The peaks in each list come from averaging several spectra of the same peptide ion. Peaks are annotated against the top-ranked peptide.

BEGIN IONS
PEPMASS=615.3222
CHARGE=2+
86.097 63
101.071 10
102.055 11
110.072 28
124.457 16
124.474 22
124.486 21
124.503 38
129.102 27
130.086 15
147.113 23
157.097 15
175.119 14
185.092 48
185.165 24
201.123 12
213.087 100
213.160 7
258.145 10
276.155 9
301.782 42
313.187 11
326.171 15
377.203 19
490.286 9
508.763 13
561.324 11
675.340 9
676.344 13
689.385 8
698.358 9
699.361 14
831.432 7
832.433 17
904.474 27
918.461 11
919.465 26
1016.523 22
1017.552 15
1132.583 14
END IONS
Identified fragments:
147.11,y1 +K
276.16,y2 +E
377.20,y3 +T
490.29,y4 +L
561.32,y5 +A
689.39,y6 +Q
904.47,y8 +SQ
1017.55,y9 +L
1132.58,y10 +D
213.09,b2 +PD
326.17,b3 +L
129.10,y1-H2O
130.09,y1-NH3
258.15,y2-H2O
185.09,a2
201.12,internal LS
313.19,internal QAL
86.10,L/I immonium
101.07,Q immonium
102.06,E immonium
Hits: {"PDLSQQALTEK": 0.99}
PTMs: none; Calculated monoisotopic mass: 1228.6299 Da; Order not fixed by the main ion series: S4-Q5

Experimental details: The sample is from Escherichia coli. Precursor fragmentation: HCD.